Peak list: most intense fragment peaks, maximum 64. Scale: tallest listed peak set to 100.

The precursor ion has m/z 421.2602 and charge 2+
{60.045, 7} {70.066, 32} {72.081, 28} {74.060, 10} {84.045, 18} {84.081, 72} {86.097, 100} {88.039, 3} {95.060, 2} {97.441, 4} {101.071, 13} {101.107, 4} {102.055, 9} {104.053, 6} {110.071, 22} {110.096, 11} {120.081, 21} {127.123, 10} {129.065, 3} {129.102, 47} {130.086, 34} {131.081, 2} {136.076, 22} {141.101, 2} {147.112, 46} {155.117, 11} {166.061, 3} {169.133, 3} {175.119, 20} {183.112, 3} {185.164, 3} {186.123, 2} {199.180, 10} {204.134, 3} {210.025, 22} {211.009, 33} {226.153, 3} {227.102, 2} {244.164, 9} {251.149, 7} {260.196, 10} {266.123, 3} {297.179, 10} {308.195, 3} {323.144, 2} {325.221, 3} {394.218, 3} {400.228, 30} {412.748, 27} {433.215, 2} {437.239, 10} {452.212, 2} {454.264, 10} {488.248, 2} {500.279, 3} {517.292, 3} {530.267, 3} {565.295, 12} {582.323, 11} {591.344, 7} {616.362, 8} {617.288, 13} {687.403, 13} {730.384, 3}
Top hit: [Delta:H(2)C(2)]-KAVEQLK
Assignment confidence: 0.90
PTMs: an acetaldehyde adduct on the N-terminus
Theoretical neutral mass: 840.5069 Da
Explained intensity: 59%
Bonds covered: 6 of 6
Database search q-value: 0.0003
Protein match: Guanine nucleotide-binding protein G(I)/G(S)/G(O) subunit gamma-4 (Gng4, P50153)
Location: 18-24
Ions assigned:
{60.045, 7}(?) {70.066, 32}(?) {72.081, 28}(immonium V) {74.060, 10}(?) {84.045, 18}(immonium E-H2O) {84.081, 72}(immonium K-NH3) {86.097, 100}(immonium L/I) {88.039, 3}(?) {95.060, 2}(?) {97.441, 4}(?) {101.071, 13}(immonium Q) {101.107, 4}(immonium K) {102.055, 9}(immonium E) {104.053, 6}(?) {110.071, 22}(?) {110.096, 11}(?) {120.081, 21}(?) {127.123, 10}(a1) {129.065, 3}(?) {129.102, 47}(y1-H2O) {130.086, 34}(y1-NH3) {131.081, 2}(?) {136.076, 22}(?) {141.101, 2}(?) {147.112, 46}(y1) {155.117, 11}(b1) {166.061, 3}(?) {169.133, 3}(?) {175.119, 20}(?) {183.112, 3}(?) {185.164, 3}(?) {186.123, 2}(?) {199.180, 10}(?) {204.134, 3}(?) {210.025, 22}(?) {211.009, 33}(?) {226.153, 3}(b2) {227.102, 2}(?) {244.164, 9}(?) {251.149, 7}(?) {260.196, 10}(y2) {266.123, 3}(?) {297.179, 10}(?) {308.195, 3}(b3-NH3) {323.144, 2}(?) {325.221, 3}(b3) {394.218, 3}(?) {400.228, 30}(?) {412.748, 27}(precursor-NH3++) {433.215, 2}(?) {437.239, 10}(b4-NH3) {452.212, 2}(?) {454.264, 10}(b4) {488.248, 2}(?) {500.279, 3}(?) {517.292, 3}(y4) {530.267, 3}(?) {565.295, 12}(b5-NH3) {582.323, 11}(b5) {591.344, 7}(?) {616.362, 8}(y5) {617.288, 13}(?) {687.403, 13}(y6) {730.384, 3}(?)

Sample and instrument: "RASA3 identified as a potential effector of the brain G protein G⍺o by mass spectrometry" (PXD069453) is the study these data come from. Sample organism: Mus musculus. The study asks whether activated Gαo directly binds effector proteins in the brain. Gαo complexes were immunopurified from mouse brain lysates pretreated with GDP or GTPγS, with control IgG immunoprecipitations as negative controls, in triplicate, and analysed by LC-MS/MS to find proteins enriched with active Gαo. Sample details: material: whole brain lysate immunoprecipitate; treatment: anti-Gαo IP, GDP; dose: 100 µM nucleotide; extract: gel plug in-gel tryptic digest. The protease here was trypsin. Spectra were acquired on Q Exactive Plus.